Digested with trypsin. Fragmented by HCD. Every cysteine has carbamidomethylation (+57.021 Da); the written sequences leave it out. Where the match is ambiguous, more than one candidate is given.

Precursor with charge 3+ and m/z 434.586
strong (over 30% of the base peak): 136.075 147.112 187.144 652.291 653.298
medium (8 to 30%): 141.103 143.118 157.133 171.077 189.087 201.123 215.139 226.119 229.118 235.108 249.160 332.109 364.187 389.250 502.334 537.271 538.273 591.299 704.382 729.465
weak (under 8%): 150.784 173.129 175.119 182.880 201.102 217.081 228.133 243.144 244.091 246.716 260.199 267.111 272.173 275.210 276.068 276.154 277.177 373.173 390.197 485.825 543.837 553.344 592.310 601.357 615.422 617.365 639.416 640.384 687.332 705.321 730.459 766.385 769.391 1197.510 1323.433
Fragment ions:
y1 147.112
y2 275.210
y3 389.250
y4 502.334
y5 615.422
y6 729.465
y8^2+ 485.825
b2 217.081
b3 332.109
b6 687.332
a2 189.087
Proposed sequence: TDDLKNIINKK (almost certain)
Modified residues: none | Bonds covered: 8 of 10 | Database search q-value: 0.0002 | Neutral mass: 1300.736 Da | Residues whose order the peaks leave open: T1-D2, L4-K5